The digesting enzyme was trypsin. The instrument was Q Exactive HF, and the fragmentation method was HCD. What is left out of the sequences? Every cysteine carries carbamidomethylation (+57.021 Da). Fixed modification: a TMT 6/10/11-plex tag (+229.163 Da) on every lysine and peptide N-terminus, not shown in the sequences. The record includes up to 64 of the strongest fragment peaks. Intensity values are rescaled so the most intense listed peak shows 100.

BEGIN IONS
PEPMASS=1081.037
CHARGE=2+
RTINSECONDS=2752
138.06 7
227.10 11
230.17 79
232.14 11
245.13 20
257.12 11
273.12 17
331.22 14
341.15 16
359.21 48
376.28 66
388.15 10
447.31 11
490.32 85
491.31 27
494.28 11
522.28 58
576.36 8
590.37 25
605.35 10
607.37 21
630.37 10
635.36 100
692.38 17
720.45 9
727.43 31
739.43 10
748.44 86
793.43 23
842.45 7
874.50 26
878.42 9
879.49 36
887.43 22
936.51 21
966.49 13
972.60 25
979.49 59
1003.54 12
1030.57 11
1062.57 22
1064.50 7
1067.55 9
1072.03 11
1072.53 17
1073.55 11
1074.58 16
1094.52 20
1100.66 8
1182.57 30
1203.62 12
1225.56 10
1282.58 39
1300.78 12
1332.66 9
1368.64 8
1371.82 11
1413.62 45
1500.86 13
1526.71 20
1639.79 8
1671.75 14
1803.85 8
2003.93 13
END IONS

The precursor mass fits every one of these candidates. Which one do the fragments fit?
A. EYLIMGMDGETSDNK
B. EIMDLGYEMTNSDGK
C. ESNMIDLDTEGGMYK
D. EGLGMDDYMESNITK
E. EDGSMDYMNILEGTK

A

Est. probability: 99%
Peak assignments:
- y1, 376.28
- y2, 490.32
- y3, 605.35
- y4, 692.38
- y5, 793.43
- y7, 979.49
- y8, 1094.52
- y9, 1225.56
- y10, 1282.58
- y11, 1413.62
- y12, 1526.71
- y13, 1639.79
- b1, 359.21
- b2, 522.28
- b3, 635.36
- b4, 748.44
- b5, 879.49
- b6, 936.51
- b7, 1067.55
- b8, 1182.57
- b10, 1368.64
- b13, 1671.75
- a1, 331.22
- a2, 494.28
- a3, 607.37
- a4, 720.45
- precursor-H2O++, 1072.03
- precursor-NH3++, 1072.53
- tag ion, 230.17